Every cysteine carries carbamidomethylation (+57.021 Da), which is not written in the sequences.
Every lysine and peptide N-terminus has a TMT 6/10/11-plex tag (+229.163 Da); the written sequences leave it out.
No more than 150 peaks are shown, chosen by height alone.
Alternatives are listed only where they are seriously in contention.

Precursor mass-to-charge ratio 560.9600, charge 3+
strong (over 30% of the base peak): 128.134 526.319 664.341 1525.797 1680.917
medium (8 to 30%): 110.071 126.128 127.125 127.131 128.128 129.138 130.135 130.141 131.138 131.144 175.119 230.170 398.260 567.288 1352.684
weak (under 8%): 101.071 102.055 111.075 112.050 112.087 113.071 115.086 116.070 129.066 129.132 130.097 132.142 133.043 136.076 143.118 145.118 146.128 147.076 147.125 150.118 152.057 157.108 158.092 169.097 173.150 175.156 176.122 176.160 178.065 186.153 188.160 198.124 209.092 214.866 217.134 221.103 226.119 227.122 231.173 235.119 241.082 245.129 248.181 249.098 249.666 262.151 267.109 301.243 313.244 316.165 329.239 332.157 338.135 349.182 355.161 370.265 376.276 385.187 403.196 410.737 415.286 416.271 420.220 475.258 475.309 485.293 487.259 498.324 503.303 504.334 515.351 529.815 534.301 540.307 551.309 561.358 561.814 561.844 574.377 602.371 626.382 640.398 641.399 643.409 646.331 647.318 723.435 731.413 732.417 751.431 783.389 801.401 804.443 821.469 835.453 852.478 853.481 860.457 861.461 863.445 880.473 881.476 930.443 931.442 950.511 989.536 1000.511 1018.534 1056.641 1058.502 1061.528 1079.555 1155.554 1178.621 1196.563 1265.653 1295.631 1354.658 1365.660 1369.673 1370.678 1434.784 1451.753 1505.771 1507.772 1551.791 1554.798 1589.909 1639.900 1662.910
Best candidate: PAQPQEHPFASSR
Chance of being right: 0.99
Molecular formula: C71[13C]4H114N21[15N]O22
Theoretical neutral mass: 1679.8583 Da
Backbone bonds with an ion: 12 of 12
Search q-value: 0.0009
Order not fixed by the main ion series: none
Identified fragments:
y1: 175.119
y2: 262.151
y3: 349.182
y4: 420.220
y5: 567.288
y6: 664.341
y7: 801.401
y8: 930.443
y9: 1058.502
y10: 1155.554
y12: 1354.658
b2: 398.260
b3: 526.319
b5: 751.431
b6: 880.473
y1-H2O: 157.108
y1-NH3: 158.092
y3-NH3: 332.157
y4-NH3: 403.196
y6-H2O: 646.331
y6-NH3: 647.318
y7-H2O: 783.389
b6-NH3: 863.445
b7-NH3: 1000.511
a2: 370.265
a3: 498.324
a5: 723.435
a6: 852.478
internal-PFA: 316.165
internal-PQE: 355.161
immonium Q: 101.071
immonium E: 102.055
immonium H: 110.071
immonium R-NH3: 112.087
tag ion: 230.170
reporter ion: 126.128
reporter ion: 127.125
reporter ion: 127.131
reporter ion: 128.128
reporter ion: 128.134
reporter ion: 129.132
reporter ion: 129.138
reporter ion: 130.135
reporter ion: 130.141
reporter ion: 131.138
reporter ion: 131.144
immonium H M+1: 111.075
reporter ion M+1: 132.142
y1 M+1: 176.122
tag ion M+1: 231.173

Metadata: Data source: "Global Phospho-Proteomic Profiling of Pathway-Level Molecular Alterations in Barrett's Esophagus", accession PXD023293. Source species: Homo sapiens. Experimental condition: material: esophageal biopsy; multiplexed: Barrett's esophagus, paired adjacent normal and non-Barrett's control biopsies. The protease here was trypsin. The data come from Q Exactive HF-X. Fragment m/z values are singly charged equivalents where a charge could be assigned, and as recorded otherwise.